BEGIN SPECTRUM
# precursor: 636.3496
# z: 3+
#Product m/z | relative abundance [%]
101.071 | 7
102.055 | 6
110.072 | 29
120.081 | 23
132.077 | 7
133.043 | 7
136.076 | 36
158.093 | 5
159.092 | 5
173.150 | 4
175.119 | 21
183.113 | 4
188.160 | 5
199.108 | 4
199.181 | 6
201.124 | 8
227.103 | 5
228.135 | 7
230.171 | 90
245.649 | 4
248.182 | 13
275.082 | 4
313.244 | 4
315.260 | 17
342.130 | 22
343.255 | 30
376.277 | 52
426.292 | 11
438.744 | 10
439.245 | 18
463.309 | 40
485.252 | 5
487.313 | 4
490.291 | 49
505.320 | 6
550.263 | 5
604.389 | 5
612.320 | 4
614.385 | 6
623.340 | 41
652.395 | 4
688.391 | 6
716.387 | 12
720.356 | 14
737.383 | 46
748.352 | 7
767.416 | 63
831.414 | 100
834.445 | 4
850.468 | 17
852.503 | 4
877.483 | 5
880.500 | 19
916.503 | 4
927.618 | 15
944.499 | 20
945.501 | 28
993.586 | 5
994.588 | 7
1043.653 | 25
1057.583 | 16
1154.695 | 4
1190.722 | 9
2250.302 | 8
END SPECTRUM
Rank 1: (+229.16)-IM(+15.99)PEDIIINC(+57.02)SK(+229.16) 99%
PTMs: a TMT 6/10/11-plex tag on the N-terminus, oxidation on M2, carbamidomethylation on C10 and a TMT 6/10/11-plex tag on K12; Theoretical neutral mass: 1906.0310 Da; Bonds covered: 10 of 11; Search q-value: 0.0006; From protein: DNA topoisomerase 1 (TOP1, P11387); Location: 377-388; Measured neutral mass: 1906.027 Da
Labelled peaks: 102.055 (E immonium); 133.043 (C(cam) immonium); 199.108 (internal-PE-CO); 227.103 (internal-PE); 228.135 (internal-IN); 230.171 (tag ion); 275.082 (internal-NC(+57.02)); 315.260 (a1); 342.130 (internal-PED); 343.255 (b1); 376.277 (y1); 426.292 (b2-CH4SO); 463.309 (y2); 490.291 (b2); 623.340 (y3); 688.391 (a4); 716.387 (b4); 720.356 (y4-NH3); 737.383 (y4); 767.416 (b5-CH4SO); 831.414 (b5); 850.468 (y5); 880.500 (b6-CH4SO); 916.503 (a6); 944.499 (b6); 993.586 (b7-CH4SO); 1057.583 (b7)

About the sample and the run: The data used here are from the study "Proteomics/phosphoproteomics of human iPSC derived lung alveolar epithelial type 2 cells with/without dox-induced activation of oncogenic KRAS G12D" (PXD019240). Sampled organism(s): Homo sapiens. Digestion protease: trypsin. Instrument | Q Exactive HF-X. Fragment m/z values are singly charged equivalents where a charge could be assigned, and as recorded otherwise.